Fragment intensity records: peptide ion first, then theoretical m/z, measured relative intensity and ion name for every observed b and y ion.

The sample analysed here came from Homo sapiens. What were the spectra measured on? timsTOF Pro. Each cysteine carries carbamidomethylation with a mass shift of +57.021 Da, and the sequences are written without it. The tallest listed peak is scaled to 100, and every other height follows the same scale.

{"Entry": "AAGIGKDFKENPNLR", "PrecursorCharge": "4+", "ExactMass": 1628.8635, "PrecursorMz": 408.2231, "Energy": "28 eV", "ms2": [[288.203,100,"y2"],[499.299,66,"y4"],[613.330,19,"b7"],[613.342,76,"y5"],[659.349,84,"y11 2+"],[742.384,58,"y6"],[744.402,47,"y13 2+"]]}

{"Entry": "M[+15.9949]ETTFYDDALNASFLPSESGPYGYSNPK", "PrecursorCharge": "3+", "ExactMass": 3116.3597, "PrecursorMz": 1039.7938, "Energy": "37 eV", "ms2": [[445.241,47,"y4"],[463.224,71,"y8 2+"],[479.181,25,"b4"],[491.735,48,"y9 2+"],[626.249,60,"b5"],[665.325,38,"y6"],[691.815,100,"y13 2+"],[748.357,77,"y14 2+"],[789.312,32,"b6"],[828.389,31,"y7"],[925.441,37,"y8"],[957.947,20,"y18 2+"],[982.463,20,"y9"],[1090.403,52,"b9"],[1382.622,20,"y13"]]}

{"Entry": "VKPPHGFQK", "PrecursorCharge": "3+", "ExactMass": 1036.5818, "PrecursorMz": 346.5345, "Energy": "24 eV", "ms2": [[308.664,91,"y5 2+"],[357.190,78,"y6 2+"],[382.216,25,"b7 2+"],[405.716,100,"y7 2+"],[422.240,43,"y3"],[479.261,39,"y4"],[616.320,48,"y5"],[616.357,77,"b6"],[713.373,36,"y6"],[810.426,77,"y7"]]}

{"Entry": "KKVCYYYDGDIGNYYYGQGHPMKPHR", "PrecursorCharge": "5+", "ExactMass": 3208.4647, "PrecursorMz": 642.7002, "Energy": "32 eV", "ms2": [[409.231,79,"y3"],[421.715,84,"b6 2+"],[480.253,59,"y8 2+"],[503.247,100,"b7 2+"],[537.326,30,"y4"],[560.760,69,"b8 2+"],[572.793,84,"y10 2+"],[589.271,34,"b9 2+"],[646.784,69,"b10 2+"],[654.325,96,"y11 2+"],[668.366,23,"y5"],[731.837,53,"b12 2+"],[735.857,63,"y12 2+"],[765.419,78,"y6"],[788.859,61,"b13 2+"],[817.388,63,"y13 2+"],[842.423,39,"b6"],[870.390,71,"b14 2+"],[902.478,49,"y7"],[1005.486,93,"b7"],[1045.487,20,"y18 2+"],[1087.558,25,"y9"],[1292.562,43,"b10"]]}

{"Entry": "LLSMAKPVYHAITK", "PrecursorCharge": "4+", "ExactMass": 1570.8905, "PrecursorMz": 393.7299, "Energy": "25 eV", "ms2": [[248.160,100,"y2"],[361.245,48,"y3"],[432.282,86,"y4"],[516.285,58,"b5"],[569.341,52,"y5"],[732.404,40,"y6"],[831.472,86,"y7"],[928.525,62,"y8"]]}

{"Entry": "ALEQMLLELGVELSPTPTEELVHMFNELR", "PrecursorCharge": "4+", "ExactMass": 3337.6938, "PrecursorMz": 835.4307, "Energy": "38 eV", "ms2": [[531.289,55,"y4"],[644.329,55,"y10 2+"],[678.357,40,"y5"],[686.354,36,"b6"],[759.375,82,"y12 2+"],[799.438,53,"b7"],[807.901,100,"y13 2+"],[809.397,22,"y6"],[858.425,56,"y14 2+"],[906.951,40,"y15 2+"],[928.481,49,"b8"],[946.456,47,"y7"],[950.467,56,"y16 2+"],[1007.009,60,"y17 2+"],[1041.565,33,"b9"],[1071.530,34,"y18 2+"],[1098.586,24,"b10"],[1149.575,40,"y20 2+"],[1197.655,53,"b11"],[1287.651,34,"y10"],[1326.697,55,"b12"]]}

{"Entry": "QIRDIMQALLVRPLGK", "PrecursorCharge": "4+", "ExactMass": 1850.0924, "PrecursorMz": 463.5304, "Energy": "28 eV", "ms2": [[257.143,69,"b4 2+"],[398.251,68,"b3"],[414.271,71,"y4"],[443.234,73,"b7 2+"],[448.308,93,"y8 2+"],[483.827,51,"y9 2+"],[513.278,100,"b4"],[570.372,61,"y5"],[626.362,53,"b5"],[669.441,61,"y6"],[757.403,64,"b6"],[782.525,73,"y7"],[885.461,38,"b7"],[895.609,46,"y8"],[966.646,42,"y9"]]}

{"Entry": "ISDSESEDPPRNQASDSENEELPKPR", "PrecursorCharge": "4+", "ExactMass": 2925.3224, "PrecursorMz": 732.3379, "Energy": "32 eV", "ms2": [[272.172,51,"y2"],[370.227,64,"y6 2+"],[400.267,26,"y3"],[403.182,49,"b4"],[491.769,65,"y8 2+"],[497.319,45,"y4"],[532.225,47,"b5"],[610.404,47,"y5"],[664.292,75,"b12 2+"],[728.321,100,"b13 2+"],[739.446,25,"y6"],[748.300,47,"b7"],[800.384,65,"y14 2+"],[863.326,17,"b8"],[868.489,37,"y7"],[982.532,31,"y8"],[1032.509,57,"y18 2+"],[1111.574,36,"y9"],[1154.544,35,"y20 2+"],[1198.060,56,"y21 2+"]]}

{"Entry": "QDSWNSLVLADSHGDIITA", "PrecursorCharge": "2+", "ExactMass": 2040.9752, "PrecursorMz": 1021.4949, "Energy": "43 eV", "ms2": [[244.093,100,"b2"],[331.125,55,"b3"],[417.271,67,"y4"],[718.279,57,"b6"],[813.410,37,"y8"],[831.363,66,"b7"],[928.437,36,"y9"],[930.432,80,"b8"],[999.474,58,"y10"],[1043.516,22,"b9"],[1112.558,73,"y11"],[1114.553,71,"b10"],[1211.627,72,"y12"],[1411.743,56,"y14"]]}